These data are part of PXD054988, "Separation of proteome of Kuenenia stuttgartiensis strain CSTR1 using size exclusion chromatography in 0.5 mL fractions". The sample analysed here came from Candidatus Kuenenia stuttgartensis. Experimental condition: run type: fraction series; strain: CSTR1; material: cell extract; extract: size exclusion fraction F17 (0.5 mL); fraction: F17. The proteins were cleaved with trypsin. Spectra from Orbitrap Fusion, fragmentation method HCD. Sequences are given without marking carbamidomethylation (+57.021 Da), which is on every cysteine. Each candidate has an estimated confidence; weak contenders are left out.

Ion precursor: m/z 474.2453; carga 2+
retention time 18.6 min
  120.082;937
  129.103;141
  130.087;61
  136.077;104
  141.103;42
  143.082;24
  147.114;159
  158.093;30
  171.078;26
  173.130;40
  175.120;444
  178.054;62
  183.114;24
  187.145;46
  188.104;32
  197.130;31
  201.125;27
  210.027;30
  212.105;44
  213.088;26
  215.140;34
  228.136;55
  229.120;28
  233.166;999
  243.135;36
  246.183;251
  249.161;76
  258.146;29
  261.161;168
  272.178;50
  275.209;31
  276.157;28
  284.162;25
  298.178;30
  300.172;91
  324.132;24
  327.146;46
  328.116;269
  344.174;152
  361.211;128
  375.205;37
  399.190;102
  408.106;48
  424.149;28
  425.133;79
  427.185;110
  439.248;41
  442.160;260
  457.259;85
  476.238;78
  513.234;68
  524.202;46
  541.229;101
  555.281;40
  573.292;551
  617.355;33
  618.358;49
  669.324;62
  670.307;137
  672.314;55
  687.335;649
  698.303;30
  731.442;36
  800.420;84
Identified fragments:
mz,ion
147.11,y1 +K
246.18,y2 +V
361.21,y3 +D
476.24,y4 +D
573.29,y5 +P
687.34,y6 +N
344.17,y6²⁺
800.42,y7 +I
261.16,b2 +FI
375.21,b3 +N
129.10,y1-H2O
130.09,y1-NH3
555.28,y5-H2O
669.32,y6-H2O
670.31,y6-NH3
233.17,a2
212.11,int(NP)
213.09,int(PD)
228.14,int(IN)
328.12,int(PDD)
427.19,int(PDDV)
442.16,int(NPDD)
120.08,imm F
Suggested sequence: FINPDDVK
Match probability: 0.99
Modified residues: none
Theoretical neutral mass: 946.4760 Da
Backbone bonds with an ion: 7 of 7
From protein: cysteine desulfurase (csdB, Q1Q0I8)
Position in protein: 125-132
Specificity: one end was not made by the enzyme